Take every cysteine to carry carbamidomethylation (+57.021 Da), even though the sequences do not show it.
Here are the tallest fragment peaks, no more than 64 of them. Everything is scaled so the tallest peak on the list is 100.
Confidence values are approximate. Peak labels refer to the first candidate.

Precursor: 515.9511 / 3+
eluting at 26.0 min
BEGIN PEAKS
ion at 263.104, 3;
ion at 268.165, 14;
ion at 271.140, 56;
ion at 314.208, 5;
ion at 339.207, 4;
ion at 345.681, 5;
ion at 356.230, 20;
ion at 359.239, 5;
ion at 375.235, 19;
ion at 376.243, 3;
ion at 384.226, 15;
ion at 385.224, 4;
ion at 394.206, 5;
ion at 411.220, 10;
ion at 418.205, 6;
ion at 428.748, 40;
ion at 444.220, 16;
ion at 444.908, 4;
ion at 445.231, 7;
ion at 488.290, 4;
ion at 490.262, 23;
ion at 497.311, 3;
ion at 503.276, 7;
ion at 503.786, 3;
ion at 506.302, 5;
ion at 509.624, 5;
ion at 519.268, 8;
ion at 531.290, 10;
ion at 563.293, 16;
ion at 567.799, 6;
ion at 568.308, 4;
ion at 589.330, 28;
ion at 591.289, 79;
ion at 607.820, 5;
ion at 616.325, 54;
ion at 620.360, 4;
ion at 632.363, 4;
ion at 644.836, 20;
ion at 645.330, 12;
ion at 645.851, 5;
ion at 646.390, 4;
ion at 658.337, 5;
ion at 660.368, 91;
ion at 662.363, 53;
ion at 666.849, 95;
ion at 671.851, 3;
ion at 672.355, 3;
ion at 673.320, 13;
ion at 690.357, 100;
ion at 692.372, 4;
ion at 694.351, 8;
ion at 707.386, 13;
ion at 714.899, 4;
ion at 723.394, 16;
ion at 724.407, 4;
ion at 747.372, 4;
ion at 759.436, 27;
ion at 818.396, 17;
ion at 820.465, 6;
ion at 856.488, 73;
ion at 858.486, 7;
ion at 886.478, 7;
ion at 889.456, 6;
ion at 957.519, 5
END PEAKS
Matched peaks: 268.165 = int(PVA); 345.681 = b6^2+; 375.235 = y3; 394.206 = b7^2+; 428.748 = y8^2+; 444.220 = b4; 444.908 = y12^3+; 490.262 = y4; 563.293 = a5; 589.330 = y5; 591.289 = b5; 660.368 = y6; 662.363 = a6; 690.357 = b6; 759.436 = y7; 856.488 = y8; 858.486 = a8; 886.478 = b8; 957.519 = b9
Candidate peptides: {"RGETFVPVAVDSLR": "near certain"}
Modifications: none
Formula: C68H112N20O21
Monoisotopic mass: 1544.8311 Da
Mass error: +0.2 ppm
Share of listed intensity explained: 55%
Species: Myxococcus xanthus
Measured neutral mass: 1544.831 Da
Order taken from the database: R1-G2, E3-T4, S12-R14

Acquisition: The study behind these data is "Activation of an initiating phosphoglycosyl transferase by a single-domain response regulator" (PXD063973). The sample derives from Myxococcus xanthus DK 1622. Experimental condition: strain: DK1622 background; material: cells. Protein cleavage by trypsin. Data were collected with HCD fragmentation on Orbitrap Exploris 480.